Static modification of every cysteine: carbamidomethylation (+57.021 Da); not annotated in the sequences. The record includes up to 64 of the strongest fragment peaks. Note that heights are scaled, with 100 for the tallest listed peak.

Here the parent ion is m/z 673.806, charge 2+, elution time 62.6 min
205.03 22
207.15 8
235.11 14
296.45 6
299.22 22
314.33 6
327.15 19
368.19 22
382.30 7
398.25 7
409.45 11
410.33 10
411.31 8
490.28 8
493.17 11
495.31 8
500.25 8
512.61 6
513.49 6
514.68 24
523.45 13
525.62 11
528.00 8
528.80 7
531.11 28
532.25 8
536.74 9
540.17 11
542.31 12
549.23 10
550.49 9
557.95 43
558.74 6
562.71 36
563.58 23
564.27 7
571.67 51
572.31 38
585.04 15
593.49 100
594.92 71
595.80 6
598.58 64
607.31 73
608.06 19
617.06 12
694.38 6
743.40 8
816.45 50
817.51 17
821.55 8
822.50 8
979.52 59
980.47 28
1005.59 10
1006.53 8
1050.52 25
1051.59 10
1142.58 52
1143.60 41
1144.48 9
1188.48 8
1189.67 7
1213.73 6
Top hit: ASPFHIYYYAD (prob. 0.99)
PTMs: none | Elemental formula: C66H83N13O18 | Monoisotopic mass: 1345.5979 Da | Intensity explained: 40% | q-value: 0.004 | Measured neutral mass: 1345.597 Da | Cleavage: one end was not made by the enzyme | Stretches of unproven order: A1-S2, P3-H5
Peak assignments: y2+ (205.03); y3+ (368.19); y4+ (531.11); y5+ (694.38); y9+ (1188.48); y9++ (594.92); b5+ (540.17); b7+ (816.45); b8+ (979.52); b8++ (490.28); b9+ (1142.58); b10+ (1213.73); b10++ (607.31); y4+ isotope (532.25); b7+ isotope (817.51); b8+ isotope (980.47); b9+ isotope (1143.60); y9+ isotope (1189.67)

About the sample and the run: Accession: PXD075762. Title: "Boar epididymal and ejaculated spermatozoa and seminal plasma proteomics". The sample material stems from Sus scrofa domesticus. Recorded for this sample: strain: Pietrain; material: ejaculated spermatozoa; health: mature fertile; fraction: gel band 17; extract: SDS extraction, SDS-PAGE in-gel tryptic digest. For digestion, trypsin was used. Run on LTQ Orbitrap Velos, fragmented with CID. Low-resolution MS/MS; allow 0.5 m/z on fragment masses.